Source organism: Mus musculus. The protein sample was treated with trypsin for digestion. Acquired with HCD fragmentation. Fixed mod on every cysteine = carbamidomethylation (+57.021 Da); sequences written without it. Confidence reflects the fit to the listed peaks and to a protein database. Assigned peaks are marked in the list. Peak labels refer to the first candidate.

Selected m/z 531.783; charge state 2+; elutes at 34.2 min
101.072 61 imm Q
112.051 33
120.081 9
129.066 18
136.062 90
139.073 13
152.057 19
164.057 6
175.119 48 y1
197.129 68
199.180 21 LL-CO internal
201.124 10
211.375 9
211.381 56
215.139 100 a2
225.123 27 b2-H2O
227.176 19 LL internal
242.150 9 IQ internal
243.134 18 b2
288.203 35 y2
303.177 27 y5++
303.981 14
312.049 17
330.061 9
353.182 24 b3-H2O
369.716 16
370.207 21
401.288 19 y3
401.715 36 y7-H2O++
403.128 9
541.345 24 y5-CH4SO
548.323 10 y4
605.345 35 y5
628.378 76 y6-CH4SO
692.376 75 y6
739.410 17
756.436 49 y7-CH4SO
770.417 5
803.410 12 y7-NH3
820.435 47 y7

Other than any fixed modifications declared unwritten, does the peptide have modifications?
Yes. To be listed: oxidation on M6.

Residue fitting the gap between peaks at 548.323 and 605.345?
Spacing 57.022 -> glycine (G), residue mass 57.021.

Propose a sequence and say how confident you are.
EIQSGM[+15.9949]LLR
Match probability: 99%

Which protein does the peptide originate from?
Inositol polyphosphate-4-phosphatase type I A (Inpp4a, Q9EPW0), residues 747 to 755.

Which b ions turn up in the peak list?
b2.

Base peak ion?
The ion a2 gives the peak at m/z 215.139; it corresponds to the first 2 residues (EI), charge 1+, minus CO.

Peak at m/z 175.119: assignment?
The ion observed at m/z 175.119 is y1. It represents the last residue (R), charge 1+.